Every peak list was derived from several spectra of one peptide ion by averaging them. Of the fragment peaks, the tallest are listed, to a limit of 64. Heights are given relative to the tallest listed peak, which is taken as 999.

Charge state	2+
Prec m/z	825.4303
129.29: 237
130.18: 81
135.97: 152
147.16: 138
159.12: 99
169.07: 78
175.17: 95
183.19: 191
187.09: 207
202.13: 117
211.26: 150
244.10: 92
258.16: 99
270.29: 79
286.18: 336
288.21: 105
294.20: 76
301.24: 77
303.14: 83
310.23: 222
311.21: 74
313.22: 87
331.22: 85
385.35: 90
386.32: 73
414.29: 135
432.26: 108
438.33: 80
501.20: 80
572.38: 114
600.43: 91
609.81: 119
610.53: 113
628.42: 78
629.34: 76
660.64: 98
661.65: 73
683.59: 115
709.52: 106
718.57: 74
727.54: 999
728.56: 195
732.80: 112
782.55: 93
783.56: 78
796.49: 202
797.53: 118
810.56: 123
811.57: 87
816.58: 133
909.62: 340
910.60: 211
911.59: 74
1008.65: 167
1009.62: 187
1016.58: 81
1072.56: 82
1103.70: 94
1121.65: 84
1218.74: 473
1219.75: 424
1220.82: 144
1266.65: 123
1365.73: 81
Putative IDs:
- SGGETPIVLSHYVYK - almost certain
PTMs: none
Calculated mass: 1648.8461 Da
Backbone bonds with an ion: 11 of 14
Fragment ions: 147.16: y1, 310.23: y2, 572.38: y4, 709.52: y5, 796.49: y6, 909.62: y7, 1008.65: y8, 1121.65: y9, 1218.74: y10, 609.81: y10++, 660.64: y11++, 202.13: b3, 331.22: b4, 432.26: b5, 1103.70: y9-H2O, 313.22: b4-H2O, 414.29: b5-H2O, 303.14: a4, 501.20: a6, 816.58: precursor-H2O++, 797.53: y6 isotope, 910.60: y7 isotope, 1219.75: y10 isotope

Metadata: Sample organism: Zea mays. Fragmentation | HCD. MS2 resolution: low (0.5 m/z tolerance).